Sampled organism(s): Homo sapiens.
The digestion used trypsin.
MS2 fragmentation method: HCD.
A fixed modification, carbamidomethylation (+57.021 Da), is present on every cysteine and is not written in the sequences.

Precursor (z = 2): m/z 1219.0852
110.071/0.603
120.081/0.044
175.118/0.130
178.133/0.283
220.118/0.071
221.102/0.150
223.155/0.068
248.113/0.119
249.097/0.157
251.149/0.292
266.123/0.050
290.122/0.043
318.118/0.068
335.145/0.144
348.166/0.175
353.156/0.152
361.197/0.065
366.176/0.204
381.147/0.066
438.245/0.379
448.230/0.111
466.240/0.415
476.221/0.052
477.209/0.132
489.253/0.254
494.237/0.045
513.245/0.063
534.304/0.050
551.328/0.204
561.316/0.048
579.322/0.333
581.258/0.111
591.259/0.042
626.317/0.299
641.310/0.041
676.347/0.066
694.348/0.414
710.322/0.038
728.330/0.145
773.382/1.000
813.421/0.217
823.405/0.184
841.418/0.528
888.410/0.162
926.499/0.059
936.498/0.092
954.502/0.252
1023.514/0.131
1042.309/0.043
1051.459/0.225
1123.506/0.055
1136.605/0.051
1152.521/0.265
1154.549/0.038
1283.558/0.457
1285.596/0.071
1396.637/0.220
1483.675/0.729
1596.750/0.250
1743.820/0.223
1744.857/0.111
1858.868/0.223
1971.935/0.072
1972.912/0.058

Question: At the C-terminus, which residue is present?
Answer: Arginine, i.e. R.

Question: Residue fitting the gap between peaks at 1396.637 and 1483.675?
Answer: Delta = 87.038; match: serine (S) (residue mass 87.032).

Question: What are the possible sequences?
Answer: ISQHLDFISIMTYDFHGAWR 0.99

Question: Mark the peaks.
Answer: 110.071: imm. H, 120.081: imm. F, 175.118: y1, 223.155: HL-CO internal, 251.149: HL internal, 266.123: QH internal, 335.145: SQH-H2O internal, 353.156: SQH internal, 361.197: y2, 366.176: HLD internal, 438.245: a4, 448.230: b4-H2O, 466.240: b4, 489.253: y4, 494.237: QHLD internal, 513.245: HLDF internal, 551.328: a5, 561.316: b5-H2O, 579.322: b5, 626.317: y5, 676.347: b6-H2O, 694.348: b6, 773.382: y6, 813.421: a7, 823.405: b7-H2O, 841.418: b7, 888.410: y7, 936.498: b8-H2O, 954.502: b8, 1023.514: b9-H2O, 1136.605: b10-H2O, 1152.521: y9, 1283.558: y10, 1396.637: y11, 1483.675: y12, 1596.750: y13, 1743.820: y14, 1858.868: y15, 1971.935: y16

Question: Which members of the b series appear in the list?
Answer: b4, b5, b6, b7 and b8.

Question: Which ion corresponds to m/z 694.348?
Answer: Peak at m/z 694.348, assigned b6: the first 6 residues (ISQHLD), charge 1+.